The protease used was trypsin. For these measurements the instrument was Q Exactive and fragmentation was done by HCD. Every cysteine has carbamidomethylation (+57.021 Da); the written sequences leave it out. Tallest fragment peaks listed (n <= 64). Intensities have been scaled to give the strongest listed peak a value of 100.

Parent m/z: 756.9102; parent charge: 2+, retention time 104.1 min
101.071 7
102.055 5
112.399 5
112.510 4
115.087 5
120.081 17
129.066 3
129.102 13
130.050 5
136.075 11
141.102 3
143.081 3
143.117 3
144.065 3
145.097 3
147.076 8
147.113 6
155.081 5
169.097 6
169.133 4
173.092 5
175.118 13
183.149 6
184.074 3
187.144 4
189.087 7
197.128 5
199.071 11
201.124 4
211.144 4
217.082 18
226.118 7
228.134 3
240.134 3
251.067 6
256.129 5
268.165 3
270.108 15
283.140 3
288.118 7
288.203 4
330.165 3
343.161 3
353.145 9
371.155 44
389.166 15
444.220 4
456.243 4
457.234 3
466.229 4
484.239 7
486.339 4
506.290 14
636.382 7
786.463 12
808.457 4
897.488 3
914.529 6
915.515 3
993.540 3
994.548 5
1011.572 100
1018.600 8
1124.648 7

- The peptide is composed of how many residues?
  Peptide length = 14 residues.

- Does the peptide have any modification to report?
  No, none.

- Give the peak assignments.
  175.118: y1
288.203: y2
486.339: y4
786.463: y7
1011.572: y9
506.290: y9^2
1124.648: y10
217.082: b2
288.118: b3
389.166: b4
897.488: y8-NH3
994.548: y9-NH3
199.071: b2-H2O
270.108: b3-H2O
371.155: b4-H2O
484.239: b5-H2O
189.087: a2
145.097: internal TA-CO
155.081: internal TA-H2O
173.092: internal TA
183.149: internal LP-CO
211.144: internal LP
226.118: internal PQ
283.140: internal PQG
101.071: immonium Q

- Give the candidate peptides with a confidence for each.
  DTATLPQGGWVVIR
Posterior probability: 99%

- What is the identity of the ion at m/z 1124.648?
  m/z 1124.648: y10, the last 10 residues (LPQGGWVVIR), charge 1+.

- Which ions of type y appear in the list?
  y1, y2, y4, y7, y9 and y10.

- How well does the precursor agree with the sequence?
  The error is -2.5 ppm relative to the theoretical m/z of 756.9121.

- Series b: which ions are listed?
  b2, b3 and b4.